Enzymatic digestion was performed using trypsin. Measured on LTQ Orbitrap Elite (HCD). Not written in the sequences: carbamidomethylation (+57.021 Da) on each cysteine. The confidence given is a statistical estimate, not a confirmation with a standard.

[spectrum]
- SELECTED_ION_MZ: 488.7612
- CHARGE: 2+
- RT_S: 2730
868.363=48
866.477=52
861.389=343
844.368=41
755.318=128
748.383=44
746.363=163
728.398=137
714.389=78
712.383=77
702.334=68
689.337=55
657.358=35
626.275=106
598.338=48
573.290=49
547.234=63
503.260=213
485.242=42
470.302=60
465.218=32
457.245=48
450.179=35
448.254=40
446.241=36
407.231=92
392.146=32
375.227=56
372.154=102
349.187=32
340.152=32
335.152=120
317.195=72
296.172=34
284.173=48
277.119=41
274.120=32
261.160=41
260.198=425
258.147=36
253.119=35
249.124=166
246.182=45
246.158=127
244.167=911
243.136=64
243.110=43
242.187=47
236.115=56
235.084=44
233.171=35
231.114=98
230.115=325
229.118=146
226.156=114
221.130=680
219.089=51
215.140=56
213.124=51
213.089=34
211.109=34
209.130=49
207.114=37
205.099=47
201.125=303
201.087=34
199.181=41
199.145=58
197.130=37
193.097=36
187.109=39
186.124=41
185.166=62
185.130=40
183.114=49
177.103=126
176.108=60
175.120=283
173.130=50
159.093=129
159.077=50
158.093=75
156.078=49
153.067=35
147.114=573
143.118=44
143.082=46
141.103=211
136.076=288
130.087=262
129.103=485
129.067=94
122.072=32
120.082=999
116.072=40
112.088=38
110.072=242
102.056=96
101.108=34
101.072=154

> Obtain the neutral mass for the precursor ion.
Neutral mass = 2 × (m/z − 1.00728) = 975.508 Da.

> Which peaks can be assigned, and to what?
147.114 y1
244.167 y2
657.358 y6
728.398 y7
249.124 b2
129.103 y1-H2O
130.087 y1-NH3
226.156 y2-H2O
231.114 b2-H2O
221.130 a2
372.154 internal AENG
101.108 Imm-K
102.056 Imm-E
120.082 Imm-F

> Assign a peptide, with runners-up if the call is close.
TFAENGIPK
Probability correct: 0.90

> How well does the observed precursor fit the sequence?
By calculation the m/z is 488.7585, which means an error of +5.4 ppm.

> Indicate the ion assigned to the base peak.
mz=120.082; ion=Imm-F; description=the immonium ion of phenylalanine

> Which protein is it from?
very-long-chain enoyl-CoA reductase (TSC13, A0A1D8PCD8), residues 63 to 71.

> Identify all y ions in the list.
y1, y2, y6 and y7.